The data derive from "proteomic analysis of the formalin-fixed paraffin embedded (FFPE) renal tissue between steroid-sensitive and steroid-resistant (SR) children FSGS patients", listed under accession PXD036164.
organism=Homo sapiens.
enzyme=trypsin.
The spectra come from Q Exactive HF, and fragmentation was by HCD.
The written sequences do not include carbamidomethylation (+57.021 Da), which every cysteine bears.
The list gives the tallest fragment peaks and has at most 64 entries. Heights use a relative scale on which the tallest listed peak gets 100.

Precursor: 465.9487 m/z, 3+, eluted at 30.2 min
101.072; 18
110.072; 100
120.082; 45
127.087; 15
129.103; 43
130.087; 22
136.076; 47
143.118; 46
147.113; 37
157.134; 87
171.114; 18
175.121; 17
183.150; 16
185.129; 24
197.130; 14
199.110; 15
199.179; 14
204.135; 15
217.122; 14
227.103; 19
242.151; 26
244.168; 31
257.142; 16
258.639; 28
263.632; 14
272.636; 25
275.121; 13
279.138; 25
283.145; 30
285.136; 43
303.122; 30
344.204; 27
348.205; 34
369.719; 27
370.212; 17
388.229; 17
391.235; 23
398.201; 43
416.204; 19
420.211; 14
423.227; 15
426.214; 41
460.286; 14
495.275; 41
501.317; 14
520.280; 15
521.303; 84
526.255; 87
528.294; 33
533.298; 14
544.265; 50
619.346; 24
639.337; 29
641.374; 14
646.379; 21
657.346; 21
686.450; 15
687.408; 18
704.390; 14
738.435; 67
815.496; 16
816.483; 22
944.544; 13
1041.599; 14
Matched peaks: [(101.072, "immonium Q"), (129.103, "y1-H2O"), (130.087, "y1-NH3"), (147.113, "y1"), (157.134, "a2"), (185.129, "b2"), (204.135, "y2"), (242.151, "b3"), (460.286, "y4"), (521.303, "y9++"), (686.450, "y6"), (815.496, "y7"), (944.544, "y8"), (1041.599, "y9")]
Peptide matches:
#1 AIGLPEELIQKGK | secure, 99%
Chemical formula: C63H110N16O19 | Monoisotopic mass: 1394.8133 Da | Precursor mass error: +7.8 ppm | Explained intensity: 23% | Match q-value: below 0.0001 | Species: Homo sapiens | Precursor neutral mass: 1394.824 Da